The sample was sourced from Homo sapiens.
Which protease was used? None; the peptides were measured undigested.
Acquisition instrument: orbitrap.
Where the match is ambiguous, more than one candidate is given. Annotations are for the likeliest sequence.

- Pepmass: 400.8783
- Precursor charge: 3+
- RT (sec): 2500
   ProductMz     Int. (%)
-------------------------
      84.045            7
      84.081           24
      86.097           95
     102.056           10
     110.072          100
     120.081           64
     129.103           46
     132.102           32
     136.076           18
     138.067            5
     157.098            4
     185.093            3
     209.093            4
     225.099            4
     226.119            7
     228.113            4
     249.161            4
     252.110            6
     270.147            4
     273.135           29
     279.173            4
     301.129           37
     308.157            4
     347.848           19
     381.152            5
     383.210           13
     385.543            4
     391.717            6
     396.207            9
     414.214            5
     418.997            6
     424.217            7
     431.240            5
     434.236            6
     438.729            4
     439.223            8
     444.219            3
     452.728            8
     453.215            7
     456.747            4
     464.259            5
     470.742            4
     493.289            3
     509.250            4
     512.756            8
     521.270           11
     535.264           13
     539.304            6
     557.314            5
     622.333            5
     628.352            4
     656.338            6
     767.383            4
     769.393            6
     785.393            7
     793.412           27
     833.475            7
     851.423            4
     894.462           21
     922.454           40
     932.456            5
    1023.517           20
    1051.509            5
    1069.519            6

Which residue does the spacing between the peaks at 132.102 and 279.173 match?
Gap: 147.071 | Match: phenylalanine (F) | Residue mass: 147.068

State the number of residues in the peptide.
9 residues.

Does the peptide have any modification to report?
No, none.

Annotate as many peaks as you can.
84.045 is Imm-E-18, 84.081 is Imm-K-17, 86.097 is Imm-L/I, 102.056 is Imm-E, 110.072 is Imm-H, 120.081 is Imm-F, 132.102 is y(1), 136.076 is Imm-Y, 252.110 is internal NH, 273.135 is y(4)^2+, 279.173 is y(2), 301.129 is b(2), 381.152 is internal NHE, 396.207 is b(3)-18, 414.214 is b(3), 452.728 is b(7)-18^2+, 453.215 is b(7)-17^2+, 493.289 is internal IKNH, 509.250 is internal KNHE, 535.264 is b(8)^2+, 769.393 is y(6)-18, 793.412 is b(6), 894.462 is a(7), 922.454 is b(7), 1051.509 is b(8)-18, 1069.519 is b(8)

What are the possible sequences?
- HYIKNHEFI (99%)

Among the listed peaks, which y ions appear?
y1, y2 and y4.

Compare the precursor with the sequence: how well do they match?
The error is +3.6 ppm relative to the theoretical m/z of 400.8769.

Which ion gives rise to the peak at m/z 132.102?
At m/z 132.102 the ion is y(1), which denotes the last residue (I), charge 1+.